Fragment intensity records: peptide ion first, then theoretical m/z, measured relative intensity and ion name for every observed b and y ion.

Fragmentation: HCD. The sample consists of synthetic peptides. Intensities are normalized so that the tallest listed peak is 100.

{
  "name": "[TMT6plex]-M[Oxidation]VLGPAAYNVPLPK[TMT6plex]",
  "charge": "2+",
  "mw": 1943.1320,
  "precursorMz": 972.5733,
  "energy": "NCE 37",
  "mass": [376.276, 377.206, 473.328, 476.274, 586.413, 589.358, 646.380, 683.465, 782.534, 814.469, 885.507, 896.577, 1048.570, 1059.640, 1130.677, 1162.613, 1261.681, 1298.767, 1355.788, 1468.873],
  "int": [7, 12, 100, 9, 3, 8, 6, 49, 5, 4, 6, 3, 2, 3, 1, 4, 3, 2, 3, 1],
  "label": ["y1", "b1", "y2", "b2", "y3", "b3", "b4", "y4", "y5", "b6", "b7", "y6", "b8", "y7", "y8", "b9", "b10", "y10", "y11", "y12"]
}

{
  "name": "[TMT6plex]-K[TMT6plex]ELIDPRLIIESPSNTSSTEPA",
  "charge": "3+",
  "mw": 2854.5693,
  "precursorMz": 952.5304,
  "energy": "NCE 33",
  "mass": [187.108, 358.739, 415.281, 471.823, 529.337, 587.428, 768.997, 825.540, 829.555, 890.061, 933.577, 942.639, 1025.619, 1057.666, 1082.641, 1133.165, 1176.681, 1220.197, 1270.720, 1335.242, 1798.918],
  "int": [97, 3, 2, 2, 92, 4, 3, 3, 2, 7, 9, 3, 4, 100, 7, 3, 3, 2, 2, 9, 1],
  "label": ["y2", "b2^2", "b3^2", "b4^2", "b5^2", "b1", "b9^2", "b10^2", "b3", "b11^2", "b12^2", "b4", "b14^2", "b5", "b15^2", "b16^2", "b17^2", "b18^2", "b19^2", "b20^2", "y17"]
}

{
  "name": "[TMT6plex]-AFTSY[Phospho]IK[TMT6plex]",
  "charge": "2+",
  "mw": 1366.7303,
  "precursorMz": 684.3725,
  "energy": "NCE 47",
  "mass": [301.207, 376.276, 448.276, 489.360, 549.323, 636.355, 732.389, 819.422, 879.385, 920.469],
  "int": [100, 50, 31, 15, 17, 18, 3, 4, 3, 2],
  "label": ["b1", "y1", "b2", "y2", "b3", "b4", "y3", "y4", "b5", "y5"]
}

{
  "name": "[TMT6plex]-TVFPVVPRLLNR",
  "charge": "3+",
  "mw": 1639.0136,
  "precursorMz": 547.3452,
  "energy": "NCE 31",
  "mass": [175.119, 331.218, 384.746, 430.286, 515.330, 532.340, 563.353, 577.355, 605.875, 655.409, 676.437, 733.458, 768.484, 773.476, 872.544],
  "int": [44, 15, 18, 21, 10, 27, 12, 100, 20, 21, 11, 71, 12, 84, 18],
  "label": ["y1", "b1", "y6^2", "b2", "y4", "y9^2", "b8^2", "b3", "y10^2", "y11^2", "b10^2", "b11^2", "y6", "b5", "b6"]
}

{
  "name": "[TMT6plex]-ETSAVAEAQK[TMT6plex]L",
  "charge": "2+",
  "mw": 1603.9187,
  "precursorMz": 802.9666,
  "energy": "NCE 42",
  "mass": [359.213, 460.260, 489.360, 547.292, 617.418, 618.330, 688.456, 717.398, 737.419, 788.435, 817.498, 888.535, 917.478, 987.604, 988.515, 1058.641, 1116.573, 1145.673, 1246.720],
  "int": [89, 39, 44, 62, 22, 100, 31, 69, 5, 38, 16, 20, 37, 8, 16, 3, 8, 5, 5],
  "label": ["b1", "b2", "y2", "b3", "y3", "b4", "y4", "b5", "b10^2", "b6", "y5", "y6", "b7", "y7", "b8", "y8", "b9", "y9", "y10"]
}

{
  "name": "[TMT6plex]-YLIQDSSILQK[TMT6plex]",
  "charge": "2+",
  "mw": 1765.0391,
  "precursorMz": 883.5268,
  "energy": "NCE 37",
  "mass": [376.276, 393.234, 504.334, 506.318, 617.418, 619.402, 730.502, 747.460, 817.534, 862.487, 904.567, 949.519, 1019.593, 1036.551, 1147.652, 1149.635, 1260.736, 1262.719, 1373.820, 1390.778],
  "int": [61, 91, 49, 100, 52, 55, 14, 25, 14, 55, 49, 16, 29, 31, 33, 20, 23, 16, 18, 8],
  "label": ["y1", "b1", "y2", "b2", "y3", "b3", "y4", "b4", "y5", "b5", "y6", "b6", "y7", "b7", "y8", "b8", "y9", "b9", "y10", "b10"]
}

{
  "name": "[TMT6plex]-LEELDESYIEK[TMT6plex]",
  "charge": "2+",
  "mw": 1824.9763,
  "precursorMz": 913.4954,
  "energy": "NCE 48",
  "mass": [343.254, 376.276, 472.297, 505.318, 601.339, 618.402, 714.424, 781.466, 829.450, 868.498, 958.493, 997.540, 1045.525, 1208.588],
  "int": [97, 59, 100, 30, 74, 11, 16, 5, 64, 3, 21, 2, 12, 2],
  "label": ["b1", "y1", "b2", "y2", "b3", "y3", "b4", "y4", "b5", "y5", "b6", "y6", "b7", "b8"]
}

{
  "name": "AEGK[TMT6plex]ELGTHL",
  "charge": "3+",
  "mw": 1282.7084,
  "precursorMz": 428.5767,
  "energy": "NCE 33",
  "mass": [132.102, 201.087, 258.108, 269.161, 370.208, 372.708, 427.230, 429.250, 513.811, 540.314, 542.322, 606.843, 615.366, 669.357, 744.409],
  "int": [17, 43, 10, 67, 12, 7, 53, 56, 12, 25, 100, 10, 6, 14, 6],
  "label": ["y1", "b2", "b3", "y2", "y3", "b5^2", "y4", "b6^2", "y7^2", "y5", "y8^2", "y9^2", "b4", "y6", "b5"]
}

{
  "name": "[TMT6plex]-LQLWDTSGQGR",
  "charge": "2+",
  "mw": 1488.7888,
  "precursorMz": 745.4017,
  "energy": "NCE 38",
  "mass": [175.119, 232.140, 343.254, 360.199, 417.220, 471.313, 504.252, 584.397, 605.300, 720.327, 770.476, 885.503, 906.406, 986.551, 1019.490, 1073.583, 1147.549, 1258.663],
  "int": [30, 10, 73, 4, 10, 75, 10, 39, 100, 13, 11, 34, 16, 5, 12, 3, 12, 2],
  "label": ["y1", "y2", "b1", "y3", "y4", "b2", "y5", "b3", "y6", "y7", "b4", "b5", "y8", "b6", "y9", "b7", "y10", "b9"]
}

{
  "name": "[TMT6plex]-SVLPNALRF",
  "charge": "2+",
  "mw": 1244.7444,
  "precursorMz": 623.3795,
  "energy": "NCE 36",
  "mass": [166.086, 317.202, 322.187, 416.271, 435.271, 506.309, 529.355, 540.840, 620.352, 626.407, 717.404, 740.450, 811.488, 830.488, 924.572, 929.557],
  "int": [3, 27, 5, 42, 3, 4, 100, 30, 2, 1, 35, 29, 34, 16, 11, 14],
  "label": ["y1", "b1", "y2", "b2", "y3", "y4", "b3", "b8^2", "y5", "b4", "y6", "b5", "b6", "y7", "b7", "y8"]
}

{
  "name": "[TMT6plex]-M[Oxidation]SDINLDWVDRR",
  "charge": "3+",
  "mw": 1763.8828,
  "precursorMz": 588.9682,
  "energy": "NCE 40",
  "mass": [166.114, 175.119, 223.627, 273.161, 331.220, 366.201, 377.206, 423.714, 446.247, 464.238, 480.257, 537.278, 545.315, 579.265, 593.820, 651.333, 692.349, 694.849, 731.395, 806.392, 846.422, 1034.503, 1388.692],
  "int": [100, 53, 3, 3, 28, 69, 3, 3, 5, 2, 4, 4, 3, 19, 23, 13, 6, 9, 7, 7, 2, 2, 2],
  "label": ["y2^2", "y1", "y3^2", "y4^2", "y2", "y5^2", "b1", "y6^2", "y3", "b2", "y7^2", "y8^2", "y4", "b3", "y9^2", "y10^2", "b4", "y11^2", "y5", "b5", "y6", "b7", "y11"]
}

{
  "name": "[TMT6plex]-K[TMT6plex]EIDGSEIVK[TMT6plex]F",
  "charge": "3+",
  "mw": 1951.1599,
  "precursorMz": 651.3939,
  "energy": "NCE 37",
  "mass": [166.086, 294.218, 358.739, 415.281, 472.794, 501.305, 504.800, 523.344, 544.821, 609.343, 622.413, 665.885, 715.419, 716.471, 735.497, 829.555, 864.539, 944.582, 951.571, 1001.603, 1008.593, 1088.635, 1123.620, 1217.678, 1236.704, 1330.762, 1365.746, 1429.830],
  "int": [3, 3, 35, 12, 100, 10, 3, 45, 19, 97, 41, 51, 23, 5, 19, 3, 8, 12, 6, 3, 37, 3, 12, 18, 5, 10, 3, 6],
  "label": ["y1", "b1^2", "b2^2", "b3^2", "b4^2", "b5^2", "y7^2", "y2", "b6^2", "b7^2", "y3", "b8^2", "b9^2", "b2", "y4", "b3", "y5", "b4", "y6", "b5", "y7", "b6", "y8", "b7", "y9", "b8", "y10", "b9"]
}

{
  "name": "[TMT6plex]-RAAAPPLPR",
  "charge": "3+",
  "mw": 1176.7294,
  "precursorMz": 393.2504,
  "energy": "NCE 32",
  "mass": [175.119, 193.639, 229.158, 241.658, 264.676, 272.172, 290.184, 300.195, 348.721, 385.256, 397.248, 453.790, 457.308, 482.309, 528.346, 579.361, 599.383, 650.398, 696.435, 721.436, 792.473, 793.488, 906.572],
  "int": [19, 12, 5, 6, 10, 14, 22, 44, 63, 7, 52, 23, 2, 100, 9, 48, 19, 7, 1, 7, 7, 4, 3],
  "label": ["y1", "b1^2", "b2^2", "y4^2", "b3^2", "y2", "y5^2", "b4^2", "b5^2", "y3", "b6^2", "b7^2", "b2", "y4", "b3", "y5", "b4", "y6", "b5", "y7", "y8", "b6", "b7"]
}